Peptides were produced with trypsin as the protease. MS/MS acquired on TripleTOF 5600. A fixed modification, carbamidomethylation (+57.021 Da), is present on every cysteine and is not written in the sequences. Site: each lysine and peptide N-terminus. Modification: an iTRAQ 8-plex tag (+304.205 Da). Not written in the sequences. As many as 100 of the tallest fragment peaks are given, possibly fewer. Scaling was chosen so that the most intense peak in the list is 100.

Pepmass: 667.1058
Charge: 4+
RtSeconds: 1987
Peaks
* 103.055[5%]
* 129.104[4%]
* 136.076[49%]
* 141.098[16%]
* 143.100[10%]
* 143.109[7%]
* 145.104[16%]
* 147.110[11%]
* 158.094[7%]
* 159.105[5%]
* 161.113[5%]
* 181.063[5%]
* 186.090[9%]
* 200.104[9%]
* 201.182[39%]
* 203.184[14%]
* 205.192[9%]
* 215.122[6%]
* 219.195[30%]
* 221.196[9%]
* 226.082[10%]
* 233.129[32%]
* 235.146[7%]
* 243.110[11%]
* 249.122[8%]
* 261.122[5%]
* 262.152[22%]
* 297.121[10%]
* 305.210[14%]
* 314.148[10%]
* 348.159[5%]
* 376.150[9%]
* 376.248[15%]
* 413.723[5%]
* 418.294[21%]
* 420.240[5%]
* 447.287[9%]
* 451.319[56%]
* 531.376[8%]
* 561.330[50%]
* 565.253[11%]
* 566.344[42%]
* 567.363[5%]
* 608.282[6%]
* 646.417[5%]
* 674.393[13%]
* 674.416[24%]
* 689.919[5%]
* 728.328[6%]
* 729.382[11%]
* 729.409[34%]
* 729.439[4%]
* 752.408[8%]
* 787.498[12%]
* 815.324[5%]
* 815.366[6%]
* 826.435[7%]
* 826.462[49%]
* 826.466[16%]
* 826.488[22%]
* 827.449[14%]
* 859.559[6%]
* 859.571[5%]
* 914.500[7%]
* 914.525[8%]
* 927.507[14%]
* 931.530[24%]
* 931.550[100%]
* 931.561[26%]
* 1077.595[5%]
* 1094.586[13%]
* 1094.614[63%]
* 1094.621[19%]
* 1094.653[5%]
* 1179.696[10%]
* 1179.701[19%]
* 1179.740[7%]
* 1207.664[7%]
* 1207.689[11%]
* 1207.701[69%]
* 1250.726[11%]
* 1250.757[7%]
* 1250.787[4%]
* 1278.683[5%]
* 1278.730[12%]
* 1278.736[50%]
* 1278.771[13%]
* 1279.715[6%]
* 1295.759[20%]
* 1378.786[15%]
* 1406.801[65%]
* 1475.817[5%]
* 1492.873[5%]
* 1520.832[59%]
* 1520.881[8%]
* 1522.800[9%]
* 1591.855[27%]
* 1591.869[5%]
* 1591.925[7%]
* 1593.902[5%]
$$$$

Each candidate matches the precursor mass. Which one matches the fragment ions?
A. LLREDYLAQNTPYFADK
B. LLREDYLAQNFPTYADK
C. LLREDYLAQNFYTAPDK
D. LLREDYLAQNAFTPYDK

Choose D, LLREDYLAQNAFTPYDK. Matching b and y ions: 10 for A, 10 for B, 10 for C and 14 for D.

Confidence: 0.99
Ions assigned:
136.076 → Imm-Y
200.104 → internal-AQ
233.129 → internal-PY-CO
243.110 → internal-QN
249.122 → internal-FT
261.122 → internal-PY
305.210 → cleaved tag
314.148 → internal-AQN
376.150 → internal-PYD
418.294 → b1
451.319 → y1
531.376 → b2
566.344 → y2
729.409 → y3
752.408 → b10-NH3²⁺
826.462 → y4
914.525 → b5-NH3
927.507 → y5
931.550 → b5
1077.595 → b6-NH3
1094.614 → b6
1179.701 → a7
1207.701 → b7
1278.736 → b8
1406.801 → b9
1520.832 → b10
1591.869 → b11